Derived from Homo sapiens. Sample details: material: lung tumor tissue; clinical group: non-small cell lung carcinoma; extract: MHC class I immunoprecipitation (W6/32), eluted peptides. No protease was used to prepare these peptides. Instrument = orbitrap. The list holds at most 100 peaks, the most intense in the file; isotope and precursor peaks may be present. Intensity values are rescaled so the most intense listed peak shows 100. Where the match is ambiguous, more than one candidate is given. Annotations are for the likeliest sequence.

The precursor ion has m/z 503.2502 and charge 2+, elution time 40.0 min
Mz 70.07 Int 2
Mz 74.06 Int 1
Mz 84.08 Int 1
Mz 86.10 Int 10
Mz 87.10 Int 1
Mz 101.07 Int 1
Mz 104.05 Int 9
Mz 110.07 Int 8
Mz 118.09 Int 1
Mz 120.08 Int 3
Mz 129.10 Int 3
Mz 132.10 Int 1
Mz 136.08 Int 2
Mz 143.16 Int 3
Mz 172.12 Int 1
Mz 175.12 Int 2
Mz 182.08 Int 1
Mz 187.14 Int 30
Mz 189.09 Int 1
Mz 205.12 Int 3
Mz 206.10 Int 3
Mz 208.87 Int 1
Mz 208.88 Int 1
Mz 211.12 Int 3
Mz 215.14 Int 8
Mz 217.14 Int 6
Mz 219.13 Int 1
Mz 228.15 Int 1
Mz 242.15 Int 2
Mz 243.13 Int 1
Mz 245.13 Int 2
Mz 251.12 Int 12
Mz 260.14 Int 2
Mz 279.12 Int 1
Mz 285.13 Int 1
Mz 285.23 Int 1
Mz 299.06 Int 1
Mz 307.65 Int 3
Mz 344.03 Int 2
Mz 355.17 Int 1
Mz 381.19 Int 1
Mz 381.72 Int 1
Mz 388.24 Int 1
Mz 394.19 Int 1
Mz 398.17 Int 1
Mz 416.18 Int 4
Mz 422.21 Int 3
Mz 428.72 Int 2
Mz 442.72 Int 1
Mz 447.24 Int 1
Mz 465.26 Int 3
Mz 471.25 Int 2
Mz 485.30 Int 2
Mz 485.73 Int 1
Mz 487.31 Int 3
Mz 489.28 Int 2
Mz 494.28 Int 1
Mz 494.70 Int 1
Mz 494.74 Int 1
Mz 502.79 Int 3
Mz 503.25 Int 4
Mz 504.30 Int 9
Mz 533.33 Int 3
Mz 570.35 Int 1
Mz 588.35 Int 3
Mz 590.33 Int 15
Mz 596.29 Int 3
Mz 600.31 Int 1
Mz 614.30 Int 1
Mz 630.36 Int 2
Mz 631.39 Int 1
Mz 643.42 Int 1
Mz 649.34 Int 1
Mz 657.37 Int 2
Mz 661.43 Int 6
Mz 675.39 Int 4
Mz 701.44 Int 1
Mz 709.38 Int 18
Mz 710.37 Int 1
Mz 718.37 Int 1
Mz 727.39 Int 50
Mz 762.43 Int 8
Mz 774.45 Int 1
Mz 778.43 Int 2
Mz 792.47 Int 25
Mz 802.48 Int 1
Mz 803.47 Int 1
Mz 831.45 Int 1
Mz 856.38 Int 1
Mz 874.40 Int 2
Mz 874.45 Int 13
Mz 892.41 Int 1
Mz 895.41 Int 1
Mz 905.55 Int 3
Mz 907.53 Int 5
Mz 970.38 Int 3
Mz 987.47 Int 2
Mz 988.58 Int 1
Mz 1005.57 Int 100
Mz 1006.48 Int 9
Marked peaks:
727.39	y6
709.38	y6-H2O
590.33	y5
874.45	y7
251.12	a2
86.10	L/I immonium
104.05	M immonium
110.07	H immonium
416.18	b3
503.25	precursor++
120.08	F immonium
428.72	y7-H2O++
874.40	b7
489.28	y4
710.37	y6-NH3
74.06	T immonium
279.12	b2
132.10	y1
219.13	y2
398.17	b3-H2O
394.19	b6++
494.74	precursor-NH3++
87.10	L/I immonium M+1
Possible sequences:
  MFHTRNSL	99%
Chemical formula: C43H68N14O12S | Share of listed intensity explained: 34% | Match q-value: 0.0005 | From protein: Deoxynucleoside triphosphate triphosphohydrolase SAMHD1 (SAMHD1, Q9Y3Z3) | Measured neutral mass: 1004.486 Da